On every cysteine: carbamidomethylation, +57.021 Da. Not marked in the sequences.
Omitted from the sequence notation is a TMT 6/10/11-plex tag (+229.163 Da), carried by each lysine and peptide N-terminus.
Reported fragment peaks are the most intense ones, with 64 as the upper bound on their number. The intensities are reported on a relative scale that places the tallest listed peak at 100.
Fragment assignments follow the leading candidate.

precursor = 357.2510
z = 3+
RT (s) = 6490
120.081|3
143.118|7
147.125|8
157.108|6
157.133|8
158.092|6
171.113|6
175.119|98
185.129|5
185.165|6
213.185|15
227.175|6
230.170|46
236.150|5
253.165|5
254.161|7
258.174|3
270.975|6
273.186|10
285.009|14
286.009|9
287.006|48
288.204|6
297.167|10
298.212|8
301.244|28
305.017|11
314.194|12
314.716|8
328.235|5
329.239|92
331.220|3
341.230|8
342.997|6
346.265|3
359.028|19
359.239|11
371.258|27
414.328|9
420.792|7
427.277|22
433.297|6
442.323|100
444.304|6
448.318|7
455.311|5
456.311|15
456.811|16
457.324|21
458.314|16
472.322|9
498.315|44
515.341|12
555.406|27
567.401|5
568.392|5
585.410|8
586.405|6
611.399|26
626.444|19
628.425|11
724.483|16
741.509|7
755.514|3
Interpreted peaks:
* 175.119 = y1
* 331.220 = y2
* 444.304 = y3
* 515.341 = y4
* 258.174 = y4^2
* 628.425 = y5
* 314.716 = y5^2
* 741.509 = y6
* 371.258 = y6^2
* 329.239 = b1
* 442.323 = b2
* 555.406 = b3
* 626.444 = b4
* 448.318 = b6^2
* 157.108 = y1-H2O
* 158.092 = y1-NH3
* 314.194 = y2-NH3
* 427.277 = y3-NH3
* 498.315 = y4-NH3
* 611.399 = y5-NH3
* 724.483 = y6-NH3
* 301.244 = a1
* 414.328 = a2
* 157.133 = internal LA-CO
* 185.129 = internal LA
* 227.175 = internal IL
* 298.212 = internal ILA
* 341.230 = internal AIR
* 230.170 = whole tag
Best match: VILAIRR
ID confidence: 0.65
Other contenders: VIIALRR (0.15); VLLALRR (0.15)
The I/L forms fit the peaks equally well.
Measured neutral mass: 1068.731 Da

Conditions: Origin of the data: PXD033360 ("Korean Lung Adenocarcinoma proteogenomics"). Taxon: Homo sapiens. Conditions of this sample: material: lung tissue; clinical group: never-smoker lung adenocarcinoma without EGFR or ALK alteration; extract: tryptic peptides, high-pH reversed-phase fraction, global proteome; fraction: 10. Cleaved with trypsin. Acquisition details: instrument Q Exactive, fragmentation HCD.